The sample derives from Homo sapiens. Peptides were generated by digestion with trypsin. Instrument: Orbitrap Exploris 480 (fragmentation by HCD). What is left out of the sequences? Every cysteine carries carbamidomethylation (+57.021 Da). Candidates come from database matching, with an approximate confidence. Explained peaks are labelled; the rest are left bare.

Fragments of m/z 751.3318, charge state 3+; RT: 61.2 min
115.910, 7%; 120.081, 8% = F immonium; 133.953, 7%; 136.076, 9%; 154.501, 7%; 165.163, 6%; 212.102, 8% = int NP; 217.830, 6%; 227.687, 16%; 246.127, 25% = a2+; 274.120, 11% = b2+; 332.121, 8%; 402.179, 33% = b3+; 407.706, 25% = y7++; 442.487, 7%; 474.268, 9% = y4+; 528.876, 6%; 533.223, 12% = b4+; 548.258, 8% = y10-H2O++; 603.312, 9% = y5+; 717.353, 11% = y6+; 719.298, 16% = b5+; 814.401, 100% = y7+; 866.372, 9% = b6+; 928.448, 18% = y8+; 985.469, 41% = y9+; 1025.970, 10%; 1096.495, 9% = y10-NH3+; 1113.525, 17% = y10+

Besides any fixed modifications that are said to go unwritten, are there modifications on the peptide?
No.

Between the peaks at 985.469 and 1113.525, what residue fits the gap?
Peak-to-peak difference 128.056; matches glutamine (Q), residue mass 128.059.

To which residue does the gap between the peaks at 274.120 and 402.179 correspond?
The separation is 128.059, consistent with glutamine (Q) at residue mass 128.059.

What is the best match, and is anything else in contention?
CIQMWFDSAQGNPNEEVAR (secure, 99%)

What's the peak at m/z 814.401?
The signal at m/z 814.401 corresponds to y7+, namely the last 7 residues (PNEEVAR), charge 1+.

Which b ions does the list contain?
b2, b3, b4, b5 and b6.

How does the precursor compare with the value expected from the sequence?
Calculated m/z: 751.3335; error: -2.2 ppm.